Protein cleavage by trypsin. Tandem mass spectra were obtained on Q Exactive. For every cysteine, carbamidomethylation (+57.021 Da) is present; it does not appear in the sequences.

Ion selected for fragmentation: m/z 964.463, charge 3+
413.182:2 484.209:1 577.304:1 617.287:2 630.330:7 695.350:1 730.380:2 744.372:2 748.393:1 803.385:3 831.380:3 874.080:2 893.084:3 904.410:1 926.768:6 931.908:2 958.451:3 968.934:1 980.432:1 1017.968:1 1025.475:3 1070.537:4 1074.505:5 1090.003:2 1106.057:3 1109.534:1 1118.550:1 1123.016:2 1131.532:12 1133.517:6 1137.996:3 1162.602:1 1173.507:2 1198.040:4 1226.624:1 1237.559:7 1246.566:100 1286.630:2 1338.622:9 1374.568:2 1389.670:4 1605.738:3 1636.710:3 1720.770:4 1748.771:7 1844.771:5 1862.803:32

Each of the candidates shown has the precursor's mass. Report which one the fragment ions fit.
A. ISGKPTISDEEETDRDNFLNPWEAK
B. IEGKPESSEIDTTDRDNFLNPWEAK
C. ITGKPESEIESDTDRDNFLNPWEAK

Answer: C

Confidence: 99%
Identified fragments:
m/z 413.182: internal PWE
m/z 617.287: y10(2+)
m/z 630.330: y5
m/z 695.350: y11(2+)
m/z 744.372: y6
m/z 803.385: y13(2+)
m/z 874.080: y22(3+)
m/z 893.084: y23(3+)
m/z 904.410: y15(2+)
m/z 926.768: y24(3+)
m/z 958.451: p-18(3+)
m/z 968.934: y16(2+)
m/z 1017.968: b18(2+)
m/z 1025.475: y17(2+)
m/z 1074.505: b19(2+)
m/z 1090.003: y18(2+)
m/z 1118.550: y9
m/z 1123.016: b20-17(2+)
m/z 1131.532: b20(2+)
m/z 1133.517: y19(2+)
m/z 1198.040: y20(2+)
m/z 1237.559: y21-18(2+)
m/z 1246.566: y21(2+)
m/z 1286.630: b12
m/z 1389.670: y11
m/z 1605.738: y13
m/z 1720.770: y14